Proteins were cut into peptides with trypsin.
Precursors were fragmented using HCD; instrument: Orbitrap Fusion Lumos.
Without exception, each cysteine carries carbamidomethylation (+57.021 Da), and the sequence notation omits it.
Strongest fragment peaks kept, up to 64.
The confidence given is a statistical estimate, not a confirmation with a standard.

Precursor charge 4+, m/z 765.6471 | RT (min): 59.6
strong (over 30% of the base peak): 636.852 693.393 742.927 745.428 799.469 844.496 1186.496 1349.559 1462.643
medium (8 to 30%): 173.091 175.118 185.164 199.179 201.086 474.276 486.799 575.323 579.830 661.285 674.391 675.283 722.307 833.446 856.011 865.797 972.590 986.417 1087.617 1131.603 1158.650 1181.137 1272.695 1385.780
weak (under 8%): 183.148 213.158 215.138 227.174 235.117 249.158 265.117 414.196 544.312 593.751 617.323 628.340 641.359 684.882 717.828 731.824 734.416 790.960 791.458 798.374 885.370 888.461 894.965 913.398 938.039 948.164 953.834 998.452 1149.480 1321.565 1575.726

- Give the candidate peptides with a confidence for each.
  {"AEYTPHVDTGDYIIVLNADKVAVTGNKR": "firm"}

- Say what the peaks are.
  y1 +R (175.12), y4 +GNK (474.28), y5 +T (575.32), y6 +V (674.39), y7 +A (745.43), y8 +V (844.50), y9 +K (972.59), y9++ (486.80), y10 +D (1087.62), y10++ (544.31), y11 +A (1158.65), y11++ (579.83), y12 +N (1272.70), y12++ (636.85), y13 +L (1385.78), y13++ (693.39), y14++ +V (742.93), y15++ +I (799.47), y16++ +I (856.01), y21++ (1131.60), y22++ +V (1181.14), y23+++ +H (833.45), y24+++ +P (865.80), y26+++ +YT (953.83), b2 +AE (201.09), b7 (798.37), b8 +D (913.40), b11 +TGD (1186.50), b11++ (593.75), b12 +Y (1349.56), b12++ (675.28), b13 +I (1462.64), b13++ (731.82), b14 +I (1575.73), y12-NH3++ (628.34), y13-NH3++ (684.88), y14-NH3++ (734.42), y15-NH3++ (790.96), a2 (173.09), a12 (1321.57), internal IV-CO (185.16), internal II-CO (199.18), internal IV (213.16), internal II (227.17), internal PH (235.12), internal YT (265.12), internal LNAD (414.20), y15-NH3++ iso1 (791.46)

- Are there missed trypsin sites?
  It contains 2, located after K20 and K27.

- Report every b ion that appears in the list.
  b2, b7, b8, b11, b12, b13 and b14.